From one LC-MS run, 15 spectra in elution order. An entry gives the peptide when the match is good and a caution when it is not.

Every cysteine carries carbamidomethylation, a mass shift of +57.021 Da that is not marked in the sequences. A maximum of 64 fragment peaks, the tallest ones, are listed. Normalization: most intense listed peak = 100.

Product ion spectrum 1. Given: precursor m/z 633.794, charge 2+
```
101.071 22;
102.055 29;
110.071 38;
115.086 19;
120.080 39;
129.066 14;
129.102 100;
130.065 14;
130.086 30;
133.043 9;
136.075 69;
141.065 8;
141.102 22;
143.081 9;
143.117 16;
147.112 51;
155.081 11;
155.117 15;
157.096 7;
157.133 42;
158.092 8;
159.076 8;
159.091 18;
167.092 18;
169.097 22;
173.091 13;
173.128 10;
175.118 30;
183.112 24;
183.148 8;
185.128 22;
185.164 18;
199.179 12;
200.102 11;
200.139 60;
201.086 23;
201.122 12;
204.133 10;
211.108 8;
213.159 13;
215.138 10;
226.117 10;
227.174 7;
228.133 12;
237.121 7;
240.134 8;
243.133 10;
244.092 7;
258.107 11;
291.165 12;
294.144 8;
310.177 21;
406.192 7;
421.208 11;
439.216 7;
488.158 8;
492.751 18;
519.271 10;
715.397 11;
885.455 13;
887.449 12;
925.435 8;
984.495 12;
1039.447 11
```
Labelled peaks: 147.112 [y1] | 310.177 [y2] | 439.216 [y3] | 1039.447 [y8] | 228.133 [b2] | 129.102 [y1-H2O] | 130.086 [y1-NH3] | 421.208 [y3-H2O] | 211.108 [b2-NH3] | 200.139 [a2] | 406.192 [int IEY] | 488.158 [int DNEE] | 102.055 [imm(E)] | 136.075 [imm(Y)]
Assignment: NLDNEEIEYK, 0.90
Molecular formula: C54H83N13O22
Precursor neutral mass: 1265.573 Da

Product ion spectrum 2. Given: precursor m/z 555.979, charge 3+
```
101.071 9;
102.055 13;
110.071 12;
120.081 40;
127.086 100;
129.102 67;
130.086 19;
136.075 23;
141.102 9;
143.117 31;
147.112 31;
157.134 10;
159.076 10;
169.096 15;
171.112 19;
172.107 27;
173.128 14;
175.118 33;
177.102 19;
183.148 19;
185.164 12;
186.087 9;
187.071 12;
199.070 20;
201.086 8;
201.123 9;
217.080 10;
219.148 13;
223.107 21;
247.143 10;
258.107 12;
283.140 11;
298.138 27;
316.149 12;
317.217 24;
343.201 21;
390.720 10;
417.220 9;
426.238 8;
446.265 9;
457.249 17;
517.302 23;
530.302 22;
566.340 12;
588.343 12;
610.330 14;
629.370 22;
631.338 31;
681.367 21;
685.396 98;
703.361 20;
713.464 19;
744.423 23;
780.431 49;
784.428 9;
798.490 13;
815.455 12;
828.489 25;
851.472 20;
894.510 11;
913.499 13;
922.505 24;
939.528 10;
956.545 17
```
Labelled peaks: 147.112 [y1] | 317.217 [y3] | 446.265 [y4] | 517.302 [y5] | 631.338 [y6] | 744.423 [y7] | 815.455 [y8] | 171.112 [b2] | 566.340 [b6] | 780.431 [b8] | 390.720 [b8^2] | 851.472 [b9] | 426.238 [b9^2] | 922.505 [b10] | 129.102 [y1-H2O] | 130.086 [y1-NH3] | 143.117 [a2] | 894.510 [a10] | 258.107 [int DAA] | 102.055 [imm(E)]
Assignment: VAARPAVDAALNAEGLK, 0.99
Molecular formula: C72H124N22O23
Precursor neutral mass: 1664.915 Da

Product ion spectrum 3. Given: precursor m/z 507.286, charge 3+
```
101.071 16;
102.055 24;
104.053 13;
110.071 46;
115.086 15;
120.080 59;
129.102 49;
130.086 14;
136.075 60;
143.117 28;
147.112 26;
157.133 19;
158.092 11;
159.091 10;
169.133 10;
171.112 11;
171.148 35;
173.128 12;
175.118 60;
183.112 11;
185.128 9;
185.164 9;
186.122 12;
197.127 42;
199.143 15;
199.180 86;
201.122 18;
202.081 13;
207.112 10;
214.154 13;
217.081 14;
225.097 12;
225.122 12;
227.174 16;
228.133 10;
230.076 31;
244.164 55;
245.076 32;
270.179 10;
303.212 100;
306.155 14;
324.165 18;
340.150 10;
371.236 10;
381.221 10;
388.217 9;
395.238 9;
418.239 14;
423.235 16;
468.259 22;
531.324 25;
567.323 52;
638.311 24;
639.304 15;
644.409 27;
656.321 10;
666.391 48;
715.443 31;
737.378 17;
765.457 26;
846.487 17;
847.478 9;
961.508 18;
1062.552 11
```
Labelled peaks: 147.112 [y1] | 244.164 [y2] | 381.221 [y3] | 468.259 [y4] | 567.323 [y5] | 666.391 [y6] | 765.457 [y7] | 656.321 [b6] | 129.102 [y1-H2O] | 130.086 [y1-NH3] | 225.122 [b2-NH3] | 340.150 [b3-NH3] | 638.311 [b6-H2O] | 737.378 [b7-H2O] | 101.071 [a1] | 214.154 [a2] | 270.179 [int LGV] | 306.155 [int VSH-H2O] | 324.165 [int VSH] | 423.235 [int VVSH] | 102.055 [imm(E)] | 110.071 [imm(H)]
Assignment: QLDELGVVVVSHPK, 0.99
Molecular formula: C68H114N18O21
Precursor neutral mass: 1518.836 Da

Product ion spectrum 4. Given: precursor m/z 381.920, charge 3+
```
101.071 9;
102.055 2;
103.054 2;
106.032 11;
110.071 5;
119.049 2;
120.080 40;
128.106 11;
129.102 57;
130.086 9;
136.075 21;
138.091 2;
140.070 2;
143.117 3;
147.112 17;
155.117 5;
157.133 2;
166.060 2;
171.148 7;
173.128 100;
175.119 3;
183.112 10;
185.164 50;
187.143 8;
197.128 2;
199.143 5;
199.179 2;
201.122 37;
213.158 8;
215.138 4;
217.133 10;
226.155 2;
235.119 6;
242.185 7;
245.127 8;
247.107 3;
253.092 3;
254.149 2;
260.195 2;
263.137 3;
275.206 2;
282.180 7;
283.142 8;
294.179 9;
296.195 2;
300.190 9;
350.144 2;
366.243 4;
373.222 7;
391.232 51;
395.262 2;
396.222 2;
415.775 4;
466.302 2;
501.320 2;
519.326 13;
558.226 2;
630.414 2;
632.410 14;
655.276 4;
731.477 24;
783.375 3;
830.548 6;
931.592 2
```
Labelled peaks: 147.112 [y1] | 294.179 [y2] | 391.232 [y3] | 519.326 [y4] | 632.410 [y5] | 731.477 [y6] | 366.243 [y6^2] | 830.548 [y7] | 415.775 [y7^2] | 931.592 [y8] | 466.302 [y8^2] | 213.158 [b2] | 129.102 [y1-H2O] | 130.086 [y1-NH3] | 373.222 [y3-H2O] | 296.195 [b3-H2O] | 395.262 [b4-H2O] | 185.164 [a2] | 282.180 [int VTV-H2O] | 300.190 [int VTV] | 120.080 [imm(F)]
Assignment: LVTVVIKPFK, 0.99
Molecular formula: C57H98N12O12
Precursor neutral mass: 1142.738 Da

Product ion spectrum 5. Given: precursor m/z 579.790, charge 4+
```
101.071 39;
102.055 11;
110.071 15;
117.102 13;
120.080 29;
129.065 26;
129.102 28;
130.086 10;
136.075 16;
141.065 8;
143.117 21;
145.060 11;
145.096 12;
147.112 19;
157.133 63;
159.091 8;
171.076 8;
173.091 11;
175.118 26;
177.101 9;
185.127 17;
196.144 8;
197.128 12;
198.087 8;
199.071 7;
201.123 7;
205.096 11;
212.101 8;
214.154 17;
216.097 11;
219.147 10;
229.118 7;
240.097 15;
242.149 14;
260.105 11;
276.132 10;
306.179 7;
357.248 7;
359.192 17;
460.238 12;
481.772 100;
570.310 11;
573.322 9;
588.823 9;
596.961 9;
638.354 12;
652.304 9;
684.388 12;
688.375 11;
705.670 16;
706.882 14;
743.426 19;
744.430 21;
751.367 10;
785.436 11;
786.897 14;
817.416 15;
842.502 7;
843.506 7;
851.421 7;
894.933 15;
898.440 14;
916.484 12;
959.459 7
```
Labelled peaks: 175.118 [y1] | 481.772 [y7^2] | 588.823 [y9^2] | 638.354 [y10^2] | 706.882 [y11^2] | 786.897 [y12^2] | 851.421 [y13^2] | 894.933 [y14^2] | 596.961 [y14^3] | 185.127 [b2] | 157.133 [a2] | 198.087 [int SGA-H2O] | 216.097 [int SGA] | 101.071 [imm(Q)] | 102.055 [imm(E)] | 110.071 [imm(H)] | 120.080 [imm(F)]
Assignment: ALQSGASECHVVDLREEFIR, 0.90
Molecular formula: C98H158N30O33S
Precursor neutral mass: 2315.131 Da

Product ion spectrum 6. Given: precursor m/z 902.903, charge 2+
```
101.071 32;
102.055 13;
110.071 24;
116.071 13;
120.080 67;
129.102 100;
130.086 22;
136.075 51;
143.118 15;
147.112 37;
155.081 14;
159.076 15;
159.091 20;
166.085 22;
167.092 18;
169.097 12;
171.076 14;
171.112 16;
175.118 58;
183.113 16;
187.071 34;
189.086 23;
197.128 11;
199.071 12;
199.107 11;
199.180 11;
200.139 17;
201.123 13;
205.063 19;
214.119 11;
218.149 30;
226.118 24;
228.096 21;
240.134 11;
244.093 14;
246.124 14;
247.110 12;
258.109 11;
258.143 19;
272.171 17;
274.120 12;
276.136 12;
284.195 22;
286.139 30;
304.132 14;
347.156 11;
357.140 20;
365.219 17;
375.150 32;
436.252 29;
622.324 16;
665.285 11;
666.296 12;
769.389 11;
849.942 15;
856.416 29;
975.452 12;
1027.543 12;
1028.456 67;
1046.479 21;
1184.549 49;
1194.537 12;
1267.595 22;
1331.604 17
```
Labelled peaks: 147.112 [y1] | 218.149 [y2] | 365.219 [y3] | 436.252 [y4] | 622.324 [y6] | 769.389 [y7] | 856.416 [y8] | 1028.456 [y10] | 1184.549 [y12] | 1331.604 [y13] | 666.296 [y13^2] | 189.086 [b2] | 375.150 [b4] | 129.102 [y1-H2O] | 130.086 [y1-NH3] | 200.139 [y2-H2O] | 201.123 [y2-NH3] | 1267.595 [y13-CH4SO] | 171.076 [b2-H2O] | 228.096 [b3-H2O] | 357.140 [b4-H2O] | 347.156 [a4] | 214.119 [int GVG] | 258.109 [int GEA] | 286.139 [int GEV] | 304.132 [int VM[+15.9949]G] | 102.055 [imm(E)] | 120.080 [imm(F)]
Assignment: STGEVM[+15.9949]GVGDSFGEAFAK, 0.99
Molecular formula: C77H117N19O29S
Precursor neutral mass: 1803.791 Da

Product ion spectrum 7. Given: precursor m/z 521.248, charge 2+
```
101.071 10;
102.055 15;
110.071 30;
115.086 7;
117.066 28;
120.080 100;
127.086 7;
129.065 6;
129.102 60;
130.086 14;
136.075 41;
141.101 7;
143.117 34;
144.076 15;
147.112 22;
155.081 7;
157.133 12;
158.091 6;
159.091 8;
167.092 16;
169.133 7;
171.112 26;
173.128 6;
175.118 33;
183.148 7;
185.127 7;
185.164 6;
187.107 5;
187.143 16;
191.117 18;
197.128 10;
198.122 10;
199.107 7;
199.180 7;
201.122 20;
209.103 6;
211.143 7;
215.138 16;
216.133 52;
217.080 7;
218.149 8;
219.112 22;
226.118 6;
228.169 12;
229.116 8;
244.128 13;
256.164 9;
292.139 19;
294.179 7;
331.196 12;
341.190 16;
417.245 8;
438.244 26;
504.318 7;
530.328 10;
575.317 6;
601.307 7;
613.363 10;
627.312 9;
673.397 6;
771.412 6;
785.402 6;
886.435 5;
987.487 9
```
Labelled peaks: 147.112 [y1] | 218.149 [y2] | 627.312 [y5] | 129.102 [y1-H2O] | 130.086 [y1-NH3] | 201.122 [y2-NH3] | 102.055 [a1] | 217.080 [a2] | 120.080 [imm(F)]
Assignment: EDAVDFFAK, 0.90
Molecular formula: C48H68N10O16
Precursor neutral mass: 1040.481 Da

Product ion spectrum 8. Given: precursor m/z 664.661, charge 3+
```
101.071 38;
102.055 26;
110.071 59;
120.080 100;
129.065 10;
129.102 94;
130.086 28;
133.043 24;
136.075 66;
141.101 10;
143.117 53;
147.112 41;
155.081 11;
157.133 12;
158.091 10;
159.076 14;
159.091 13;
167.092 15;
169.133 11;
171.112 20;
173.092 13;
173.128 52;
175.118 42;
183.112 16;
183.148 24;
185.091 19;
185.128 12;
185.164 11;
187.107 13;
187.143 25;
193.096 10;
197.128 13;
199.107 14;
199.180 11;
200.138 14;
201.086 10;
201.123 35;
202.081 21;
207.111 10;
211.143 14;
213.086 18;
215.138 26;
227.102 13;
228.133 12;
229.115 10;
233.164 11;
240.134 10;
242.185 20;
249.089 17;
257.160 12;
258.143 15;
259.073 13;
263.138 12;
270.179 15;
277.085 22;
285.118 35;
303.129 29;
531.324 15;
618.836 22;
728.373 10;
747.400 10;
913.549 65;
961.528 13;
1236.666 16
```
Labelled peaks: 147.112 [y1] | 277.085 [b2] | 129.102 [y1-H2O] | 130.086 [y1-NH3] | 257.160 [y2-H2O] | 258.143 [y2-NH3] | 213.086 [b2-CH4SO] | 259.073 [b2-H2O] | 249.089 [a2] | 101.071 [imm(Q)] | 102.055 [imm(E)] | 110.071 [imm(H)] | 136.075 [imm(Y)]
Assignment: M[+15.9949]ETLASLYNDHLAELQK, 0.60
Precursor neutral mass: 1990.961 Da

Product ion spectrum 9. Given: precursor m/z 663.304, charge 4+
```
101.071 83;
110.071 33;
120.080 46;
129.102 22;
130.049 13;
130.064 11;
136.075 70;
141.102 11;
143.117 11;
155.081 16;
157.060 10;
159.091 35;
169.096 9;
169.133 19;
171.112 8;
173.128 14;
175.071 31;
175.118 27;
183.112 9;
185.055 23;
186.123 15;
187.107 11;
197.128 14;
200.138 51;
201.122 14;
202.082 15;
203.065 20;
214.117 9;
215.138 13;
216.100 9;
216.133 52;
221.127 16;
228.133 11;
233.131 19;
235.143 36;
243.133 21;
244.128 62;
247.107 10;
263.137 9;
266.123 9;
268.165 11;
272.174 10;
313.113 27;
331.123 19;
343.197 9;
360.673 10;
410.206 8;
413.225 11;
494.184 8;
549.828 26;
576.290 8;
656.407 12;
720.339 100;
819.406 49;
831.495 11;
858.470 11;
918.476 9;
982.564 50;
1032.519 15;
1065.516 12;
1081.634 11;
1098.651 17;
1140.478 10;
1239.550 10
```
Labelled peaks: 175.118 [y1] | 413.225 [y3] | 576.290 [y4] | 720.339 [y6] | 360.673 [y6^2] | 819.406 [y7] | 410.206 [y7^2] | 918.476 [y8] | 1032.519 [y9] | 203.065 [b2] | 331.123 [b3] | 494.184 [b4] | 185.055 [b2-H2O] | 313.113 [b3-H2O] | 175.071 [a2] | 244.128 [int VGS] | 343.197 [int VVGS] | 101.071 [imm(Q)] | 110.071 [imm(H)] | 136.075 [imm(Y)] | 159.091 [imm(W)]
Assignment: DSQYVSDWWHQSVNVVGSYHTR, 0.90
Molecular formula: C118H164N34O37
Precursor neutral mass: 2649.187 Da

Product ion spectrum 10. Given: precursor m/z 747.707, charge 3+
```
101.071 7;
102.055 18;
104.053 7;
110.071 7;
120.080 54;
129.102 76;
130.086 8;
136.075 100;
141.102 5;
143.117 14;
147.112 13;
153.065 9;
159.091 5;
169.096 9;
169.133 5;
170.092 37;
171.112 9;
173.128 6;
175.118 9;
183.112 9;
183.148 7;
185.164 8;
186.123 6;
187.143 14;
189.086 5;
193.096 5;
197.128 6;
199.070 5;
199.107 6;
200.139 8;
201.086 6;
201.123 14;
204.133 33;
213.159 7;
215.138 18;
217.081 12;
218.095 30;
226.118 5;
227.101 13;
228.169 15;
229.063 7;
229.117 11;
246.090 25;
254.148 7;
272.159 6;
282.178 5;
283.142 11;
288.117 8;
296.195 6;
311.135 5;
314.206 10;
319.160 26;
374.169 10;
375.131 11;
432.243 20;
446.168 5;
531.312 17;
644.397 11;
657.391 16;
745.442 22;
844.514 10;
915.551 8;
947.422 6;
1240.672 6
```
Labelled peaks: 147.112 [y1] | 204.133 [y2] | 319.160 [y3] | 432.243 [y4] | 531.312 [y5] | 644.397 [y6] | 745.442 [y7] | 844.514 [y8] | 915.551 [y9] | 246.090 [b2] | 375.131 [b3] | 446.168 [b4] | 947.422 [b8] | 129.102 [y1-H2O] | 130.086 [y1-NH3] | 186.123 [y2-H2O] | 229.063 [b2-NH3] | 218.095 [a2] | 143.117 [int AV-CO] | 171.112 [int AV] | 173.128 [int VT-CO] | 183.112 [int VT-H2O] | 185.164 [int LV-CO] | 187.143 [int TL-CO] | 189.086 [int SE-CO] | 197.128 [int TL-H2O] | 199.070 [int SE-H2O] | 199.107 [int PE-CO] | 200.139 [int AK] | 201.086 [int EA] | 201.123 [int VT] | 213.159 [int LV] | 215.138 [int TL] | 217.081 [int SE] | 227.101 [int PE] | 229.117 [int ID] | 254.148 [int AVT-H2O] | 272.159 [int AVT] | 283.142 [int FY-CO] | 288.117 [int SEA] | 296.195 [int VTL-H2O] | 311.135 [int FY] | 314.206 [int VTL] | 374.169 [int PEF] | 102.055 [imm(E)] | 104.053 [imm(M)] | 120.080 [imm(F)] | 136.075 [imm(Y)]
Assignment: NMEAKPEFYSEAVTLVIDGK, 0.99
Molecular formula: C100H157N23O33S
Precursor neutral mass: 2240.099 Da

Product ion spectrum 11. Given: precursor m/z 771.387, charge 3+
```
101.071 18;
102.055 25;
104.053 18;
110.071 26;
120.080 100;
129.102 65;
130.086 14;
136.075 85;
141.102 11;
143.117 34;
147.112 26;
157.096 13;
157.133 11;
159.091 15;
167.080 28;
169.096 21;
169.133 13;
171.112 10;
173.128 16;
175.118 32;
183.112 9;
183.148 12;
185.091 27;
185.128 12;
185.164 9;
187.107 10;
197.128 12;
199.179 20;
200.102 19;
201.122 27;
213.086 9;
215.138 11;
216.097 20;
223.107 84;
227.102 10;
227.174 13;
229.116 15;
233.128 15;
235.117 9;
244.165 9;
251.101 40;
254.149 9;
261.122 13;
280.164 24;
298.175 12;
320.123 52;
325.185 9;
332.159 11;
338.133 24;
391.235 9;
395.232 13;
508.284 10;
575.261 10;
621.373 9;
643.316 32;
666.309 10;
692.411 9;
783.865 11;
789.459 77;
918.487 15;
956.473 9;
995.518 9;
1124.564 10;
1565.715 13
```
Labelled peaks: 175.118 [y1] | 508.284 [y4] | 621.373 [y5] | 692.411 [y6] | 789.459 [y7] | 395.232 [y7^2] | 918.487 [y8] | 956.473 [y16-H2O^2] | 183.148 [a2] | 102.055 [imm(E)] | 120.080 [imm(F)] | 136.075 [imm(Y)]
Assignment: IPTAEYENFTEVEPALAYVR, 0.85
Molecular formula: C106H158N24O34
Precursor neutral mass: 2311.139 Da

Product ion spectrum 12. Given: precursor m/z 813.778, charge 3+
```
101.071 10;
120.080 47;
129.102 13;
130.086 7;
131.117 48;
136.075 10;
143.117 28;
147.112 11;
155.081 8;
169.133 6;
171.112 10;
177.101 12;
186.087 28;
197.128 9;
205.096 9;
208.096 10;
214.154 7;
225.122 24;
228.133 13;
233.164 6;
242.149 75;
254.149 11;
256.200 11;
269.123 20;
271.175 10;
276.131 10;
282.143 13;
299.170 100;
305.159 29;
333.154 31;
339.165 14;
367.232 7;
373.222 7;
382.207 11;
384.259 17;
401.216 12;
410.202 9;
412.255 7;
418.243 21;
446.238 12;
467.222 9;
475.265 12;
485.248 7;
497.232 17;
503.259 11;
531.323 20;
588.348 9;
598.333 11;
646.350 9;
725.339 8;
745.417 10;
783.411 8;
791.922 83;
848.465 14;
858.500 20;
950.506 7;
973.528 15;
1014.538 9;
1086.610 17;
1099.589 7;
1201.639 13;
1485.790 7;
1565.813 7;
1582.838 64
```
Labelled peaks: 147.112 [y1] | 531.323 [y4] | 646.350 [y5] | 745.417 [y6] | 858.500 [y7] | 973.528 [y8] | 1086.610 [y9] | 1201.639 [y10] | 1485.790 [y13] | 1582.838 [y14] | 791.922 [y14^2] | 848.465 [y15^2] | 950.506 [y17^2] | 1014.538 [y19^2] | 1099.589 [y21^2] | 242.149 [b2] | 299.170 [b3] | 412.255 [b4] | 129.102 [y1-H2O] | 130.086 [y1-NH3] | 1565.813 [y14-NH3] | 783.411 [y14-NH3^2] | 225.122 [b2-NH3] | 282.143 [b3-NH3] | 214.154 [a2] | 271.175 [a3] | 384.259 [a4] | 143.117 [int GI-CO] | 155.081 [int PG] | 171.112 [int GI] | 177.101 [int GF-CO] | 186.087 [int QG] | 205.096 [int GF] | 228.133 [int NL] | 269.123 [int PGN] | 276.131 [int AGF] | 333.154 [int GAGF] | 382.207 [int IPGN] | 497.232 [int PGNLD] | 101.071 [imm(Q)] | 120.080 [imm(F)]
Assignment: IQGIGAGFIPGNLDLDLVDRVEK, 0.99
Molecular formula: C109H179N29O34
Precursor neutral mass: 2438.312 Da

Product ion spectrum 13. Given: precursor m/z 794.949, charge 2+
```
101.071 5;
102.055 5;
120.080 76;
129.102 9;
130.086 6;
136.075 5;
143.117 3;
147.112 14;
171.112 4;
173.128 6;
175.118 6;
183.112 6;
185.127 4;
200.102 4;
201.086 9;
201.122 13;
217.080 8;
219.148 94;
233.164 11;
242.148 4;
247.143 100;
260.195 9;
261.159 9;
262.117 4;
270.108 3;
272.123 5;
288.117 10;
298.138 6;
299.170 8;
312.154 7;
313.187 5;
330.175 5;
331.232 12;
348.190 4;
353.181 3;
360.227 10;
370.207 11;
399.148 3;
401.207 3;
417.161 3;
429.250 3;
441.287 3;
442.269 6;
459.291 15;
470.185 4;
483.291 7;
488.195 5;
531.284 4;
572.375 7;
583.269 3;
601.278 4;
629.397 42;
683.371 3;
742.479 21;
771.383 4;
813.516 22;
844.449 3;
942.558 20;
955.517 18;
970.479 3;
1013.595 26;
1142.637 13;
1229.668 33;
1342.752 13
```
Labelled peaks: 147.112 [y1] | 260.195 [y2] | 331.232 [y3] | 459.291 [y4] | 572.375 [y5] | 629.397 [y6] | 742.479 [y7] | 813.516 [y8] | 942.558 [y9] | 1013.595 [y10] | 1142.637 [y11] | 1229.668 [y12] | 1342.752 [y13] | 247.143 [b2] | 360.227 [b3] | 129.102 [y1-H2O] | 130.086 [y1-NH3] | 442.269 [y4-NH3] | 429.250 [b4-H2O] | 219.148 [a2] | 143.117 [int IG-CO] | 171.112 [int IG] | 173.128 [int LS-CO] | 183.112 [int LS-H2O] | 185.127 [int AI] | 200.102 [int QA] | 201.086 [int EA] | 201.122 [int LS] | 217.080 [int SE] | 233.164 [int FL-CO] | 242.148 [int LQ] | 261.159 [int FL] | 270.108 [int SEA-H2O] | 272.123 [int AEA] | 288.117 [int SEA] | 299.170 [int GLQ] | 313.187 [int LQA] | 348.190 [int FLS] | 370.207 [int GLQA] | 417.161 [int SEAE] | 101.071 [imm(Q)] | 102.055 [imm(E)] | 120.080 [imm(F)]
Assignment: VFLSEAEAIGLQALK, 0.99
Molecular formula: C73H121N17O22
Precursor neutral mass: 1587.883 Da

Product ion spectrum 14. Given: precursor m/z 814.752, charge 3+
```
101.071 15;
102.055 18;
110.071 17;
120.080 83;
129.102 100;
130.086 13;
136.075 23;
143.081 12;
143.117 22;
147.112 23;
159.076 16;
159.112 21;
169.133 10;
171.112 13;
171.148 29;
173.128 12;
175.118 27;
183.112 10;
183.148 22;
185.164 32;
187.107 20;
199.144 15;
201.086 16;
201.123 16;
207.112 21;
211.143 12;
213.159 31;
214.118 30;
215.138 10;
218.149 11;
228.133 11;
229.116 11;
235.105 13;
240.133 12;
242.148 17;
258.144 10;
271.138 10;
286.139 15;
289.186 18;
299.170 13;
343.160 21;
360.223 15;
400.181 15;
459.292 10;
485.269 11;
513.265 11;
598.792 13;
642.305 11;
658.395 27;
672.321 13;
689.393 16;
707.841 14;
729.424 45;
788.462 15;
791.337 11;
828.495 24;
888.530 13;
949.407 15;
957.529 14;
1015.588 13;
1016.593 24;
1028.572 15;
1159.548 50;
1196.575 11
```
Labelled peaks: 147.112 [y1] | 218.149 [y2] | 289.186 [y3] | 360.223 [y4] | 459.292 [y5] | 729.424 [y8] | 828.495 [y9] | 957.529 [y10] | 286.139 [b3] | 343.160 [b4] | 130.086 [y1-NH3] | 201.123 [y2-NH3] | 129.102 [a2] | 258.144 [a3] | 214.118 [int AAA] | 242.148 [int VAA] | 271.138 [int AAQ] | 299.170 [int AQV] | 101.071 [imm(Q)] | 102.055 [imm(E)] | 120.080 [imm(F)]
Assignment: VGEGIEKPVDNFAEEVAAQVAAAK, 0.85
Molecular formula: C107H172N28O37
Precursor neutral mass: 2441.234 Da

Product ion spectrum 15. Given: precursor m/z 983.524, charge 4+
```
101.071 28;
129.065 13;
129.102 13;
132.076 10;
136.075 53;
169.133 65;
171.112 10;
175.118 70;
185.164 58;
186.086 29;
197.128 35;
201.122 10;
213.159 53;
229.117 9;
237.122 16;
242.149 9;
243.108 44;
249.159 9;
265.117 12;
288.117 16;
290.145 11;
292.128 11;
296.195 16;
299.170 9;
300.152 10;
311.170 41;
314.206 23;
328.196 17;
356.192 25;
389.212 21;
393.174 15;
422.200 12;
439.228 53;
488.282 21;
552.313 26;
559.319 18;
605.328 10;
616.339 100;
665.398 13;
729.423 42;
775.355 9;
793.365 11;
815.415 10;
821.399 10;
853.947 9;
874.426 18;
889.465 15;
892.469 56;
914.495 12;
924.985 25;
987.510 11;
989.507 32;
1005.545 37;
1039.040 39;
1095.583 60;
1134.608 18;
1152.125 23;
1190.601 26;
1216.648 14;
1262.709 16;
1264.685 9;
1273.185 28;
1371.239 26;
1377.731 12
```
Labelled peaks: 175.118 [y1] | 290.145 [y2] | 389.212 [y3] | 488.282 [y4] | 559.319 [y5] | 616.339 [y6] | 729.423 [y7] | 1134.608 [y10] | 1262.709 [y11] | 1377.731 [y12] | 853.947 [y15^2] | 889.465 [y16^2] | 924.985 [y17^2] | 989.507 [y18^2] | 1039.040 [y19^2] | 1095.583 [y20^2] | 1152.125 [y21^2] | 1273.185 [y23^2] | 1371.239 [y25^2] | 914.495 [y25^3] | 213.159 [b2] | 314.206 [b3] | 605.328 [b5] | 821.399 [b7] | 1190.601 [b11] | 296.195 [b3-H2O] | 874.426 [b8-H2O] | 987.510 [b9-H2O] | 185.164 [a2] | 129.065 [int GA] | 169.133 [int PV-CO] | 171.112 [int LG] | 186.086 [int GQ] | 197.128 [int PV] | 201.122 [int VT] | 229.117 [int VE] | 237.122 [int TY-CO] | 242.149 [int QI] | 243.108 [int NQ] | 265.117 [int TY] | 288.117 [int TDA] | 292.128 [int YQ] | 299.170 [int LGQ] | 300.152 [int DAL] | 311.170 [int PVN] | 356.192 [int NQI] | 393.174 [int TYQ] | 439.228 [int QPVN] | 552.313 [int PVNQI] | 665.398 [int PVNQIL] | 101.071 [imm(Q)] | 136.075 [imm(Y)]
Assignment: LVTYQTDALGQPVNQILVEAATDIDKELYLGAVVDR, 0.99
Molecular formula: C175H284N44O58
Precursor neutral mass: 3930.067 Da

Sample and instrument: The proteins underwent trypsin digestion. Instrument and fragmentation method: Q Exactive HF, HCD.